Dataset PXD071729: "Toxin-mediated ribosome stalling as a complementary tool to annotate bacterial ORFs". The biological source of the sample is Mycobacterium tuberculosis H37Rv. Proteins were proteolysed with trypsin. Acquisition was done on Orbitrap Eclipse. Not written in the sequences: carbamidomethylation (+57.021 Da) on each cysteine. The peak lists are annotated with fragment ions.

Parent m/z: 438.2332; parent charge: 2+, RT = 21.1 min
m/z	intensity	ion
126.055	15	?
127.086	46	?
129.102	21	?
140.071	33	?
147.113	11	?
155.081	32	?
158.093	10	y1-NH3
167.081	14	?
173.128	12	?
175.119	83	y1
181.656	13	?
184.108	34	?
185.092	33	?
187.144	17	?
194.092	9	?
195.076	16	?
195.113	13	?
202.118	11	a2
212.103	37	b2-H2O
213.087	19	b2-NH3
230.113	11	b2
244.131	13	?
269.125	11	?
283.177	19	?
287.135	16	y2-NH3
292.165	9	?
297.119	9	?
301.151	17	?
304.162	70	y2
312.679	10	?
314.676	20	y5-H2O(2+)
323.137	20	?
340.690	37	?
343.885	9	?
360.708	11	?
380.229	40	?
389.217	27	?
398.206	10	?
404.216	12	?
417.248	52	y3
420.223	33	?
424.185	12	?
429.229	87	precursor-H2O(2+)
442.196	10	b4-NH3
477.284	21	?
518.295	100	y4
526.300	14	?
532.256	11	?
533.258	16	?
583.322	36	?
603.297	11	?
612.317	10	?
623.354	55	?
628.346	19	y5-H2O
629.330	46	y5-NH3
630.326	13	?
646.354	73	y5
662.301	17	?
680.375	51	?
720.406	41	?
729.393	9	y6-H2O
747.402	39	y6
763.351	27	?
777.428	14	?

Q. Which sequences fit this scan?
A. QTQTIER
P(correct): 99%

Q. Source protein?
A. DUF3039 domain-containing protein (Rv2708c, I6X562), residues 5 to 11.

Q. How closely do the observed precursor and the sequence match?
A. Expected m/z 438.2327; deviation +1.1 ppm.

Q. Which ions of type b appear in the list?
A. b2.